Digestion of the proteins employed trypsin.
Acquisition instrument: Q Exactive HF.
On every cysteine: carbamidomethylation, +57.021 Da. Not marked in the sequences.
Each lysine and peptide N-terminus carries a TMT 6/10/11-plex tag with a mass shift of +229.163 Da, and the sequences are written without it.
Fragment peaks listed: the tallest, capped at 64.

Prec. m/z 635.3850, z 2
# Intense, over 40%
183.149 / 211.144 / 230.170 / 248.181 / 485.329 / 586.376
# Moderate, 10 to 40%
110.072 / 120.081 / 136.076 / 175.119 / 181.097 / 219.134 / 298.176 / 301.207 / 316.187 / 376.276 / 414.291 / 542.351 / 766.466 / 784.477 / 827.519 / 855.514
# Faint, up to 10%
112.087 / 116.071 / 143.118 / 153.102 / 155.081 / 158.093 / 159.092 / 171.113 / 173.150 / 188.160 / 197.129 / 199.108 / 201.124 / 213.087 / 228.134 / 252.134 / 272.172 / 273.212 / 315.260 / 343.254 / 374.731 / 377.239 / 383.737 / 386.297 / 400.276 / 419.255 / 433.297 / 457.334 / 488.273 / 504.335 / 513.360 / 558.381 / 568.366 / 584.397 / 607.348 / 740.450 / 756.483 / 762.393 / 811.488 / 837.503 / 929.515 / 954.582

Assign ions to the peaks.
586.38 = b4, 230.17 = tag ion, 485.33 = b3, 316.19 = y3, 414.29 = b2, 855.51 = b7, 301.21 = b1, 784.48 = b6, 766.47 = b6-H2O, 827.52 = a7, 219.13 = y2, 298.18 = y3-H2O, 568.37 = b4-H2O, 837.50 = b7-H2O, 558.38 = a4, 273.21 = a1, 954.58 = b8, 386.30 = a2, 201.12 = y2-H2O, 756.48 = a6, 457.33 = a3

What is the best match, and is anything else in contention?
AIATPTAVPLS, probability 0.99

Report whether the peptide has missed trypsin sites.
Zero missed sites.

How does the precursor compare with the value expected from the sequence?
Theoretical m/z = 635.3844, thus error = +0.9 ppm.

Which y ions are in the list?
y2 and y3.

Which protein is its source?
Chaperone protein ClpB 1 (clpB1, P53533), residues 864 to 874 (shared; other genes: 1).